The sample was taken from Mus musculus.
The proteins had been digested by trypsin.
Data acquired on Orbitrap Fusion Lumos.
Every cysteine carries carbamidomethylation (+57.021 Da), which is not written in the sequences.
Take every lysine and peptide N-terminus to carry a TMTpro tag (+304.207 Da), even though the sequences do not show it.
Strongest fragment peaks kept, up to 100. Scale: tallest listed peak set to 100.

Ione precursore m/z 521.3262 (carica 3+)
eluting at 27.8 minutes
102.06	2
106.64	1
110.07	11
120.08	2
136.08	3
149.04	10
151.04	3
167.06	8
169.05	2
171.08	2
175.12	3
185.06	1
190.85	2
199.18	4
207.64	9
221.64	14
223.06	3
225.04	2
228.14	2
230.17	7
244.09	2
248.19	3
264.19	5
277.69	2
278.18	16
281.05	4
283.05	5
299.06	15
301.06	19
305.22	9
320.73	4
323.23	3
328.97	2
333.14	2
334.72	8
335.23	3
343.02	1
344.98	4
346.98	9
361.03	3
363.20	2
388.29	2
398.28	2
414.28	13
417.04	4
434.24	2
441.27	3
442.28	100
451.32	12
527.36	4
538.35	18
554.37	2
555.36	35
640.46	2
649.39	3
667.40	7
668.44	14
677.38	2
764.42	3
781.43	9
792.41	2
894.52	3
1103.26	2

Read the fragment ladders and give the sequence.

Precursor at m/z 521.3262 and 3+, hence neutral mass 1560.957 Da.

From a start of water plus a proton (19.018), the y ions read from the C-terminal end:
y1 451.32: +432.30 = K(+304.21)
y2 538.35: +87.03 = S
y3 667.40: +129.05 = E
y4 781.43: +114.03 = N
y5 894.52: +113.09 = L/I
Delta (MH+ - last y): 667.44 = a gap that this step does not resolve

b ladder as read from the N-terminus, with a proton (1.007) as the base:
b1 442.28: +441.27 = H with the terminal +304.21
b2 555.36: +113.08 = L/I
b3 668.44: +113.08 = L/I

The peptide that matches is HILINESK, with a calculated mass of 1560.948 Da. Telling L from I takes more than these masses.

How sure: 99%
Fragment annotation: imm E 102.06 | imm H 110.07 | b1++ 221.64 | int. IN 228.14 | int. NE 244.09 | b2++ 278.18 | cleaved tag 305.22 | b3++ 334.72 | a1+ 414.28 | b1+ 442.28 | y1+ 451.32 | a2+ 527.36 | y2+ 538.35 | b2+ 555.36 | y3-H2O+ 649.39 | y3+ 667.40 | b3+ 668.44 | y4-NH3+ 764.42 | y4+ 781.43 | y5+ 894.52